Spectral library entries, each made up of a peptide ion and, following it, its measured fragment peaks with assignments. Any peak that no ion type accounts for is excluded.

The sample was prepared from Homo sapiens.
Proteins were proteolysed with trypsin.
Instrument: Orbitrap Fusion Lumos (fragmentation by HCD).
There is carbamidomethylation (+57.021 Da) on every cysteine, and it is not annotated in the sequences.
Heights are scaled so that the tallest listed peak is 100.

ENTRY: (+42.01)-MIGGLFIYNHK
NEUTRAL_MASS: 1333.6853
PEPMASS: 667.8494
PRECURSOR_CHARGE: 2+
mass         Abundance    label
120.081      40           F immonium
129.102      21           y1-H2O
136.075      23           Y immonium
146.063      9            a1
147.113      16           y1
171.112      14           internal IG
228.134      34           internal IGG
284.171      15           y2
287.142      24           b2
344.164      31           b3
398.216      15           y3
401.186      58           b4
424.222      9            internal FIY
514.268      12           b5
524.783      22           y9 2+
544.253      9            y4-NH3
561.279      39           y4
581.327      14           y10 2+
674.364      31           y5
821.432      69           y6
934.513      12           y7
991.539      26           y8
1031.532     16           y9-NH3
1048.558     100          y9
1161.641     17           y10
ID confidence: very strong

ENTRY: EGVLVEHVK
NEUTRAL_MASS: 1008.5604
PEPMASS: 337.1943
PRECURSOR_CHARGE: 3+
mass         Abundance    label
102.055      18           a1
110.072      65           H immonium
129.103      100          y1-H2O
130.087      23           y1-NH3
147.113      31           y1
169.061      34           b2-H2O
187.072      6            b2
192.124      5            y3 2+
246.182      31           y2
247.640      13           y4-H2O 2+
256.646      6            y4 2+
286.144      5            b3
306.181      21           y5 2+
348.168      19           internal VEH-H2O
362.723      11           y6 2+
366.178      99           internal VEH
383.241      50           y3
465.247      20           internal VEHV
479.263      14           internal LVEH
494.273      36           y4-H2O
512.284      89           y4
611.352      75           y5
724.435      19           y6
ID confidence: very strong

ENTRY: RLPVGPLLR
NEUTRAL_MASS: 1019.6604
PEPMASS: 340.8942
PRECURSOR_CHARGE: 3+
mass         Abundance    label
112.087      6            R-NH3 immonium
127.087      11           b2-NH3 2+
157.108      10           y1-H2O
158.093      6            y1-NH3
175.119      43           y1
242.196      14           a2
249.674      13           y4 2+
268.166      6            internal GPL
270.193      100          b2
288.204      21           y2
401.288      33           y3
438.320      17           a4
466.315      7            b4
495.339      5            a5
498.340      22           y4
523.336      16           b5
555.362      30           y5
ID confidence: very strong